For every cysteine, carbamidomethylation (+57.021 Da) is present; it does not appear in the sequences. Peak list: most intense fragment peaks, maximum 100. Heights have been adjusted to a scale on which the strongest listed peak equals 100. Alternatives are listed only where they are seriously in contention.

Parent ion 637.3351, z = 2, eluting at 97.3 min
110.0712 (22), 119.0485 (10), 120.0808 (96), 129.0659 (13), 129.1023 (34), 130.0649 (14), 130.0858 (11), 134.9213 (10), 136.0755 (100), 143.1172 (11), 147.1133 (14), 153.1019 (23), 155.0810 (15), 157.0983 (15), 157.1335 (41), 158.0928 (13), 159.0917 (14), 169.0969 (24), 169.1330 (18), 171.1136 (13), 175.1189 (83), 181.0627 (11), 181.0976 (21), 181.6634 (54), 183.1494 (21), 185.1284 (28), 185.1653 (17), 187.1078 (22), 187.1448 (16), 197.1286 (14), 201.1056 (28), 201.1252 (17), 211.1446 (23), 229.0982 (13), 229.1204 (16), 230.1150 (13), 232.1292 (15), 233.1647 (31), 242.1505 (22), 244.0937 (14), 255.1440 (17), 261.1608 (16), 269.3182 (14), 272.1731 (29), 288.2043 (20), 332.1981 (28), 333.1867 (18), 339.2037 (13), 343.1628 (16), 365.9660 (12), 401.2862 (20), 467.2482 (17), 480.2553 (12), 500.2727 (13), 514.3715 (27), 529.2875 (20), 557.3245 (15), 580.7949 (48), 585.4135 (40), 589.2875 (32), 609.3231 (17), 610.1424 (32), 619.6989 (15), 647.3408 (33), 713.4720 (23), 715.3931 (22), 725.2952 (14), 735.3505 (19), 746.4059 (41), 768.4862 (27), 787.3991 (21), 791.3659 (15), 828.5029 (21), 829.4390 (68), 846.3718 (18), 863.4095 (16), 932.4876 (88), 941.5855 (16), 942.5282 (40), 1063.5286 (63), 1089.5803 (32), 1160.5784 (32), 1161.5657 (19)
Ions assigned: 175.1189: y1 +R, 288.2043: y2 +L, 647.3408: y5 +EET, 746.4059: y6 +V, 932.4876: y7 +W, 1063.5286: y8 +M, 1160.5784: y9 +P, 580.7949: y9++, 211.1446: b2 +IP, 158.0928: y1-NH3, 609.3231: b5-H2O, 183.1494: a2, 159.0917: imm(W)
Peptide call: IPMWVEETLR
Posterior probability: 0.99
Other candidates: none
Modifications: none
Molecular formula: C58H92N14O16S
Calculated mass: 1272.6536 Da
Bond coverage: 7 of 9
Source protein: Putative cytochrome P450 123 (cyp123, P9WPP5)
Protein positions: 272-281
Protein's organism: Mycobacterium tuberculosis
Observed mass: 1272.656 Da
Order not fixed by the main ion series: E6-T8
Likely also present: AIFINSVWAPR, 2+, precursor 637.36. Ions: 185.1284: b2, 272.1731: y2, 332.1981: b3, 529.2875: y4, 715.3931: y6, 829.4390: y7

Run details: Derived from Mycobacterium tuberculosis H37Rv. Peptides were produced with trypsin as the protease. Instrument | Orbitrap Eclipse.